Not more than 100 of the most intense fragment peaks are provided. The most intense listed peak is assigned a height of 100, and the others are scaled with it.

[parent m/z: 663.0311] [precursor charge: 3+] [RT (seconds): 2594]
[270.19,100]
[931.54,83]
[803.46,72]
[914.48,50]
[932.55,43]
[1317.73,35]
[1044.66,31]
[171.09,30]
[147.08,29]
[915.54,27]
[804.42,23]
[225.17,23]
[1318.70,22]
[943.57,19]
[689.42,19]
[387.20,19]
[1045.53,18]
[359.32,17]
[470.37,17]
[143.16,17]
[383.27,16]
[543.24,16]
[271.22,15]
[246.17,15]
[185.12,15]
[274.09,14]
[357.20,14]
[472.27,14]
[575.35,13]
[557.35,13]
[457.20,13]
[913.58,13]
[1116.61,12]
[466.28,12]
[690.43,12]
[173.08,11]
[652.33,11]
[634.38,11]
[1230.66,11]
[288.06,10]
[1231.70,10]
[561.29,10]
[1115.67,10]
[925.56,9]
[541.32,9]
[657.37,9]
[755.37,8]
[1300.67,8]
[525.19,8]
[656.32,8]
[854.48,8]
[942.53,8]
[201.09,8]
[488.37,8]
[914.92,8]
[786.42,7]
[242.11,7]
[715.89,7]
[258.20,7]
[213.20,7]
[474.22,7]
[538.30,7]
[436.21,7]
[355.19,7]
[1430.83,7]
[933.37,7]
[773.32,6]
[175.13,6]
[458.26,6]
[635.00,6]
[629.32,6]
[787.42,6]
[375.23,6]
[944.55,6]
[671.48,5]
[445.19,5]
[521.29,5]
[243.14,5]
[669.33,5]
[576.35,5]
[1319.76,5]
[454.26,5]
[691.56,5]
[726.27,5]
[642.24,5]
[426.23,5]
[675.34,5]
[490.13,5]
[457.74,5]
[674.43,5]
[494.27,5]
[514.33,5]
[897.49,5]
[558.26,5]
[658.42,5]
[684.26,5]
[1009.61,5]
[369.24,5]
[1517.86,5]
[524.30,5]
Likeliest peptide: GLVISSISDAIQNNSELVK, 99%
Modified residues: none; Error: +4.1 ppm; Bonds covered: 17 of 18; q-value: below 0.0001; Source protein: FeS assembly protein SufD (Nmar_0496, A9A1A6); Residues: 110-128; Species: Nitrosopumilus maritimus
Marked peaks: [(143.16, "a2"), (147.08, "y1"), (171.09, "b2"), (246.17, "y2"), (270.19, "b3"), (359.32, "y3"), (383.27, "b4"), (466.28, "y8^2+"), (470.37, "b5"), (472.27, "b10^2+"), (488.37, "y4"), (557.35, "b6"), (575.35, "y5"), (576.35, "y5 isotope"), (657.37, "prec-H2O^3+"), (671.48, "y6-H2O"), (689.42, "y6"), (715.89, "y13^2+"), (786.42, "y7-NH3"), (803.46, "y7"), (804.42, "y7 isotope"), (854.48, "b9-H2O"), (913.58, "y8-H2O"), (914.48, "y8-NH3"), (925.56, "b10-H2O"), (931.54, "y8"), (932.55, "y8 isotope"), (943.57, "b10"), (944.55, "b10 isotope"), (1044.66, "y9"), (1045.53, "y9 isotope"), (1115.67, "y10"), (1230.66, "y11"), (1231.70, "y11 isotope"), (1300.67, "y12-NH3"), (1317.73, "y12"), (1318.70, "y12 isotope"), (1430.83, "y13"), (1517.86, "y14")]

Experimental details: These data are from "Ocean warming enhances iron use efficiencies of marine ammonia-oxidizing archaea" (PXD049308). This one is from Nitrosopumilus maritimus SCM1. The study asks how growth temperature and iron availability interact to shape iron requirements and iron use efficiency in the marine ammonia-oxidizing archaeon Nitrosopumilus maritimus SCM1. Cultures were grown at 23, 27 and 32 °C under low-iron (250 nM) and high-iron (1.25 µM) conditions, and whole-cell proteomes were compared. Sample conditions: strain: SCM1; material: whole cells; medium: trace metal clean medium with 1 mM ammonia. The peptides result from digestion with trypsin. MS/MS acquired on Orbitrap Fusion. Low-resolution MS/MS; allow 0.5 m/z on fragment masses.